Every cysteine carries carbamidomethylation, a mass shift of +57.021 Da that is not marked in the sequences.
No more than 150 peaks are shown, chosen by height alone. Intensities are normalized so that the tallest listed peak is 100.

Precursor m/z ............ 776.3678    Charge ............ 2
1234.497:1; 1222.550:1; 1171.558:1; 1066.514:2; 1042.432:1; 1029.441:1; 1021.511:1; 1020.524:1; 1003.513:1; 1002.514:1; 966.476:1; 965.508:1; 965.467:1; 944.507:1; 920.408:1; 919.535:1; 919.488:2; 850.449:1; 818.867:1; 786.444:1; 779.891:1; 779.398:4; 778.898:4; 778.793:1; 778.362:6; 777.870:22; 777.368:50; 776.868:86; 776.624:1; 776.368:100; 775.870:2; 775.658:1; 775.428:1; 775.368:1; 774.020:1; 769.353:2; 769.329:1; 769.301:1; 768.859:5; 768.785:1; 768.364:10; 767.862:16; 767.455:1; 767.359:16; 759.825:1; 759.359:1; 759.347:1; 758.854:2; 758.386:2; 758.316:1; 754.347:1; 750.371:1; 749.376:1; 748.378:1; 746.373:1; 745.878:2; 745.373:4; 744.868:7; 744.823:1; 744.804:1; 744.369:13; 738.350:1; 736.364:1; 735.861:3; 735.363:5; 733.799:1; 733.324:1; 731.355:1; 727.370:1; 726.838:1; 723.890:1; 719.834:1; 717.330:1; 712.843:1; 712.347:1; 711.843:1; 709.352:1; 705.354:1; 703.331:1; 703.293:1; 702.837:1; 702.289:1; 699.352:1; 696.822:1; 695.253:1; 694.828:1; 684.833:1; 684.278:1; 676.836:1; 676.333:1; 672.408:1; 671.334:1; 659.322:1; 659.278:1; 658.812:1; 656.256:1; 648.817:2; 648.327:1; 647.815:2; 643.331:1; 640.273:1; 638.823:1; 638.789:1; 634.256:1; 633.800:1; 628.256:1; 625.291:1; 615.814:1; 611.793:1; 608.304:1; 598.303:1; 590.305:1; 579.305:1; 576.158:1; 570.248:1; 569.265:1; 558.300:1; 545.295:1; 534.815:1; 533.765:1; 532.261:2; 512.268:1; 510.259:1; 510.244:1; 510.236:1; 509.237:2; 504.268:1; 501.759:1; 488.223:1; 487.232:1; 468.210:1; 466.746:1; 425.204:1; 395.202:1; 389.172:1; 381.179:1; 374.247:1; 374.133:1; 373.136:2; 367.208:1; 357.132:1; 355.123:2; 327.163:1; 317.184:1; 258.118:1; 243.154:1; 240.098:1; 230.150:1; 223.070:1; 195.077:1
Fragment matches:
y3 +SM[+15.9949]K 381.179
y4 +Q 509.237
y5 +V 608.304
y7 +NK 850.449
y8 +D 965.467
y9 +T 1066.514
y9^2 533.765
y10^2 +L 590.305
y11^2 +D 647.815
y12^2 +Q 711.843
b3 +EQD 373.136
b6 +LTD 702.289
b10 1171.558
y2-CH4SO 230.150
y7-CH4SO 786.444
y9-CH4SO 1002.514
y9-CH4SO^2 501.759
y11-CH4SO^2 615.814
y11-H2O^2 638.823
y12-H2O^2 702.837
b2-H2O 240.098
b3-H2O 355.123
b4-H2O 468.210
b5-H2O 569.265
b5-NH3 570.248
b6-H2O 684.278
p-CH4SO^2 744.369
p-H2O^2 767.359
p^2 776.368
y4 iso1 510.236
y4 iso1 510.244
p-CH4SO^2 iso1 744.868
p-CH4SO^2 iso2 745.373
p-CH4SO^2 iso3 745.878
p-H2O^2 iso1 767.862
p-H2O^2 iso2 768.364
p-H2O^2 iso3 768.859
p^2 iso1 776.868
p^2 iso2 777.368
p^2 iso3 777.870
y8 iso1 966.476
Possible identities:
1. EQDLTDNKVQSM[+15.9949]K 99%
PTMs: oxidation on M12 | Molecular formula: C62H106N18O26S | Error: -2.3 ppm | Cleavages seen: 9 of 12 | Source protein: Outer membrane receptor proteins, mostly Fe transport (BB050_01758, A0AAC9D1C6) | Protein positions: 332-344 | Stretches of unproven order: N7-K8, S11-K13
Probable co-eluting peptide: VTGHHTPLYSTNPK, 2+, precursor 776.40. Ions: b4 395.202, b5 532.261, y6 709.352, y8 919.488

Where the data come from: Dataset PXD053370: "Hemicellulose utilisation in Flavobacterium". The biological source of the sample is Flavobacterium sp. F52. The sample: strain: DSM2064 (UW101); material: whole cells; medium: minimal A medium with xyloglucan. The proteins were cleaved with trypsin. The instrument used was Orbitrap Fusion.